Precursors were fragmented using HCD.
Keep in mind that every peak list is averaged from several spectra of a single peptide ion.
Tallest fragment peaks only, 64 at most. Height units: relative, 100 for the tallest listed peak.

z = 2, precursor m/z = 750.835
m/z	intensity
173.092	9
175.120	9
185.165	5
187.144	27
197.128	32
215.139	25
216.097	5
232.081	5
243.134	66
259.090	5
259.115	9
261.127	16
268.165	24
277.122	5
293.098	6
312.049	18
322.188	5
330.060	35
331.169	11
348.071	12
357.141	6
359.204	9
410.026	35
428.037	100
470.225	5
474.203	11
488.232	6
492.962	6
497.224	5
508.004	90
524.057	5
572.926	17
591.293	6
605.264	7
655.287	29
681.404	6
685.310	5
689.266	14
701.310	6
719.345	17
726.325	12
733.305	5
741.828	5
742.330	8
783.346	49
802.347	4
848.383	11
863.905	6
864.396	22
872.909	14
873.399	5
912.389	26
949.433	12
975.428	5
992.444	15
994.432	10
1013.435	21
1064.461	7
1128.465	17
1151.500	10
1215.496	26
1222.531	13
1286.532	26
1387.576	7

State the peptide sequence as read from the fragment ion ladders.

From precursor m/z 750.835 and charge 2+, the neutral mass comes to 1499.655 Da.

y ladder from the C-terminus, baseline water + proton = 19.018:
y1 175.120: +156.102 = R
y2 322.188: +147.068 = F
y ion 655.287: +333.099 = possibly M(+15.99) + W
y ion 726.325: +71.038 = A
y ion 783.346: +57.021 = G
y ion 912.389: +129.043 = E
y ion 1013.435: +101.046 = T
y ion 1128.465: +115.030 = D
y ion 1215.496: +87.031 = S
y ion 1286.532: +71.036 = A
y ion 1387.576: +101.044 = T
Remaining mass between the last y ion and MH+: 113.09 = L/I

b ladder as read from the N-terminus, with a proton (1.007) as the base:
b2 215.139: +214.132 = possibly L/I + T
b ion 488.232: +273.093 = possibly S + W

Result: LTASDTEGA[333.099]FR, incomplete where a mass is shown. Leu and Ile weigh the same, so both are written L.

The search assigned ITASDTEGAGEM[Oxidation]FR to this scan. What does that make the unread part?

Gap 333.099 -> GEM[Oxidation] (333.099)
Total: 1499.656 Da calculated, 1499.655 Da from the precursor.

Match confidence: 99%
Peak assignments:
y1	175.120
y2	322.188
y5	655.287
y6	726.325
y7	783.346
y8	912.389
y9	1013.435
y10	1128.465
y11	1215.496
y12	1286.532
y13	1387.576
b2	215.139
b5	488.232
y5-CH4SO	591.293
y7-CH4SO	719.345
y8-CH4SO	848.383
y9-CH4SO	949.433
y10-CH4SO	1064.461
y11-CH4SO	1151.500
y12-CH4SO	1222.531
b2-H2O	197.128
b3-H2O	268.165
b5-H2O	470.225
a2	187.144
precursor-H2O++	741.828
precursor-NH3++	742.330